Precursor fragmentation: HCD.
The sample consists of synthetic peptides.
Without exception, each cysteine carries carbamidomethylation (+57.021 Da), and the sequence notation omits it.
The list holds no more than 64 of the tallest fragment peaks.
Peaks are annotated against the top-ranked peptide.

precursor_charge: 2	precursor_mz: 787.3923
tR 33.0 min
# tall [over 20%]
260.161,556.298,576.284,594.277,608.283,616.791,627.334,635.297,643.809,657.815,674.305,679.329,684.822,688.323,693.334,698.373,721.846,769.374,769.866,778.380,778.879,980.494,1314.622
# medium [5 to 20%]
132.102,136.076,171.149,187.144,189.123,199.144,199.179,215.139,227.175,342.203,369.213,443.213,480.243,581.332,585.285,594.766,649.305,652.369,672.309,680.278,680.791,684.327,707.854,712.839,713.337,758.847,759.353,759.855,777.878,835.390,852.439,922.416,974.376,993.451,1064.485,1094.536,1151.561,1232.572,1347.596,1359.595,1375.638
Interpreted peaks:
* 132.102 = y1
* 189.123 = y2
* 260.161 = y3
* 480.243 = y5
* 1375.638 = y13
* 688.323 = y13^2
* 199.144 = b2
* 852.439 = b8
* 980.494 = b9
* 1094.536 = b10
* 1151.561 = b11
* 576.284 = b11^2
* 1314.622 = b12
* 657.815 = b12^2
* 693.334 = b13^2
* 721.846 = b14^2
* 649.305 = b12-17^2
* 684.327 = b13-18^2
* 684.822 = b13-17^2
* 712.839 = b14-18^2
* 713.337 = b14-17^2
* 171.149 = a2
* 778.380 = prec-18^2
* 778.879 = prec-17^2
* 136.076 = imm. Y
Peptide matches:
1. VVPHGQSFQNGYAGI (confidence 99%)
Mods: none
Calculated mass: 1572.7685 Da
Error: +1.0 ppm
Matched intensity: 51%
Observed mass: 1572.770 Da
Residues whose order the peaks leave open: P3-F8